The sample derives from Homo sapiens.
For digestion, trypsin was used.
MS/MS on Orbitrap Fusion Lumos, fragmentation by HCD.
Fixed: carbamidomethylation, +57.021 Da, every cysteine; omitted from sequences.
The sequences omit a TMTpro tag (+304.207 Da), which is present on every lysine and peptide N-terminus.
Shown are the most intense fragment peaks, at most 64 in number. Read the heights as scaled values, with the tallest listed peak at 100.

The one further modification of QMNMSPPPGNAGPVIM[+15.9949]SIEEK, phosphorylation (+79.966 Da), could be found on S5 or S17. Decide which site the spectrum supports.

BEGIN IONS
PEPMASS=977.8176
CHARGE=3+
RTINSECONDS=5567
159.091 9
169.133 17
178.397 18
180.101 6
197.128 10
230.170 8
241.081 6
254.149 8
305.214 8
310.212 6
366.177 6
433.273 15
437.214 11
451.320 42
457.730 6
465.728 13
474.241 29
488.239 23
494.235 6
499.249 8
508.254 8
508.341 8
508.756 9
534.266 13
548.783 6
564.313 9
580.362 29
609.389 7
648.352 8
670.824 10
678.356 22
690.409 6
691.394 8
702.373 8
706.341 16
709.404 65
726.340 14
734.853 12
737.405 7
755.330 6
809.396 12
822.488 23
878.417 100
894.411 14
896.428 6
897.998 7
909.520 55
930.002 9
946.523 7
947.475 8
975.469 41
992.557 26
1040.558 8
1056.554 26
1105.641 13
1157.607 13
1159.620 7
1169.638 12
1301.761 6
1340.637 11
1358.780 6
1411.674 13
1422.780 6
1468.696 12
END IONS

QMNMS[+79.9663]PPPGNAGPVIM[+15.9949]SIEEK, with S5 as the site. What is seen for y5 at 909.520, y6 at 1056.554 and y7 at 1169.638 fits S5 and does not fit S17.

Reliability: firm, 99%
Identified fragments:
| m/z | ion |
|---|---|
| 878.417 | b5-H3PO4 |
| 709.404 | y3 |
| 909.520 | y5 |
| 451.320 | y1 |
| 975.469 | b6-H3PO4 |
| 580.362 | y2 |
| 1056.554 | y6 |
| 992.557 | y6-CH4SO |
| 822.488 | y4 |
| 678.356 | b3 |
| 169.133 | PV-CO internal |
| 433.273 | b1 |
| 1105.641 | y7-CH4SO |
| 1411.674 | b11-H3PO4 |
| 534.266 | PPPGNA internal |
| 809.396 | b4 |
| 1169.638 | y7 |
| 1468.696 | b12-H3PO4 |
| 437.214 | PPGNA internal |
| 1340.637 | b10-H3PO4 |
| 197.128 | PV internal |
| 930.002 | y15²⁺ |
| 564.313 | b2 |
| 305.214 | cleaved tag |
| 691.394 | y3-H2O |
| 254.149 | GPV internal |
| 897.998 | y15-CH4SO²⁺ |
| 1358.780 | y10-CH4SO |
| 1301.761 | y9-CH4SO |
| 494.235 | PPGNAG internal |
| 366.177 | PPGN internal |
| 310.212 | PVI internal |
| 1422.780 | y10 |